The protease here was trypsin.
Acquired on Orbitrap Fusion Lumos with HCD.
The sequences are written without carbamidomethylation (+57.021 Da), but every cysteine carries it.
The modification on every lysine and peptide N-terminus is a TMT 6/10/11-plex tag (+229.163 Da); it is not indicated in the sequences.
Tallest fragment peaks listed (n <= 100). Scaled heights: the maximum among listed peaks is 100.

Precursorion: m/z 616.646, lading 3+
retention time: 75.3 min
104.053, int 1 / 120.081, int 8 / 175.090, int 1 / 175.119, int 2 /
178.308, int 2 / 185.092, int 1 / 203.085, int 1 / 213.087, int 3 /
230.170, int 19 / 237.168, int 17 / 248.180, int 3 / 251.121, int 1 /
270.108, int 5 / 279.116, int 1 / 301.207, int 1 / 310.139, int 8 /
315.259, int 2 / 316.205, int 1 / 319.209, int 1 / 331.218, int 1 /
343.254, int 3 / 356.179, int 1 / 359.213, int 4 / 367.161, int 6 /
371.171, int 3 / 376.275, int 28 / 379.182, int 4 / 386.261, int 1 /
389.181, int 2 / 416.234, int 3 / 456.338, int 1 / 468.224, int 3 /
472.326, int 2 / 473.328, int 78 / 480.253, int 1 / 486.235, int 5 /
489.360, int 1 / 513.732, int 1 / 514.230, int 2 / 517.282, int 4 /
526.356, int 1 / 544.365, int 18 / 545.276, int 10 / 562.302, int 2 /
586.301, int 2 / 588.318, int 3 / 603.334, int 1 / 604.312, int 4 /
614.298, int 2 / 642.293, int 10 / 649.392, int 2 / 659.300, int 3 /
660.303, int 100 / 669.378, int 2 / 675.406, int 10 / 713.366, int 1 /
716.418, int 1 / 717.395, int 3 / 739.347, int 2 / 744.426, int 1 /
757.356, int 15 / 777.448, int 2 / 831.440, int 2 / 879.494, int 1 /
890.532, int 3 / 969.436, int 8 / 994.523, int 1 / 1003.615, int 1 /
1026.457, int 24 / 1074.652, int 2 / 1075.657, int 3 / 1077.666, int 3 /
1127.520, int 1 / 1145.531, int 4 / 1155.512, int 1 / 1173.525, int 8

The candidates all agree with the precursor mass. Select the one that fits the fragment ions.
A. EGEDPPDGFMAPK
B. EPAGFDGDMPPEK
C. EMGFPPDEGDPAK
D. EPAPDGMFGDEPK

A
Matching the b and y ions to the spectrum gives 15 for A, 2 for B, 4 for C and 5 for D.

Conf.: very high, 99%
Identified fragments: y1 (376.275), y2 (473.328), y2^2 (237.168), y3 (544.365), y4 (675.406), y6 (879.494), y7 (994.523), b1 (359.213), b2 (416.234), b3 (545.276), b4 (660.303), b5 (757.356), b7 (969.436), b8 (1026.457), b9 (1173.525), y3-H2O (526.356), y9-NH3^2 (586.301), b4-H2O (642.293), b5-H2O (739.347), b9-H2O (1155.512), a1 (331.218), a3 (517.282), a9 (1145.531), internal-MA-CO (175.090), internal-DP-CO (185.092), internal-MA (203.085), internal-DP (213.087), internal-FM-CO (251.121), internal-PDG (270.108), internal-FM (279.116), internal-DPP (310.139), internal-PPDG (367.161), internal-PPDGF (514.230), Imm-M (104.053), Imm-F (120.081), cleaved tag (230.170)